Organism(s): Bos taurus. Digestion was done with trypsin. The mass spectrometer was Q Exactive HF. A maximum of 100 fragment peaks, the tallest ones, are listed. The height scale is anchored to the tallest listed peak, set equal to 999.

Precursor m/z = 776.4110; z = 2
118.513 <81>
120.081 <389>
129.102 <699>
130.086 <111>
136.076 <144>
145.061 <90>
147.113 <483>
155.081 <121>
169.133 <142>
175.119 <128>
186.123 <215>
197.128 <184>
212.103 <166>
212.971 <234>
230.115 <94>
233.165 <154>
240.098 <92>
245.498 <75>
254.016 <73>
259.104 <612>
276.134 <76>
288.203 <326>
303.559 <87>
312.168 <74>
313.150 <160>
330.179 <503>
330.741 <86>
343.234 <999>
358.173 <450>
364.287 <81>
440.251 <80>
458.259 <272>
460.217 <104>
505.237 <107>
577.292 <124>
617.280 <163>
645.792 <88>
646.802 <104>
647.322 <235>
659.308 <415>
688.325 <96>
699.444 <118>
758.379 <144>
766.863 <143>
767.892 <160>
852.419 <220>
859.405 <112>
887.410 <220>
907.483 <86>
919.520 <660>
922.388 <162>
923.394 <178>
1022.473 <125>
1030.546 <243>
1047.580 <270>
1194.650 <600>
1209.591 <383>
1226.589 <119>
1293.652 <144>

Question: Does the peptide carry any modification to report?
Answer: No modifications to list.

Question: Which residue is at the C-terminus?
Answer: Lysine, i.e. K.

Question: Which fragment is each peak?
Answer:
y1 +K	147.11
y3 +PV	343.23
y4 +D	458.26
y6 +LK	699.44
y8 +GY	919.52
y9 +Q	1047.58
y10 +F	1194.65
b2 +GS	145.06
b3 +N	259.10
b4 +V	358.17
b5 +F	505.24
b11	1209.59
y1-H2O	129.10
y1-NH3	130.09
y4-H2O	440.25
y9-NH3	1030.55
a4	330.18
precursor-NH3^2	767.89
int. PV-CO	169.13
int. PV	197.13
int. FQ	276.13
Imm-F	120.08
Imm-Y	136.08

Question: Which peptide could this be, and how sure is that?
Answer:
1) GSNVFQGYLKDPVK: very high, 99%

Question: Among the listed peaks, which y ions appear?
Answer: y1, y3, y4, y6, y8, y9 and y10.

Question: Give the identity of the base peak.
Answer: At m/z 343.234 the ion is y3, which denotes the last 3 residues (PVK), charge 1+.

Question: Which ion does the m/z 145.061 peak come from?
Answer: m/z 145.061 represents b2, namely the first 2 residues (GS), charge 1+.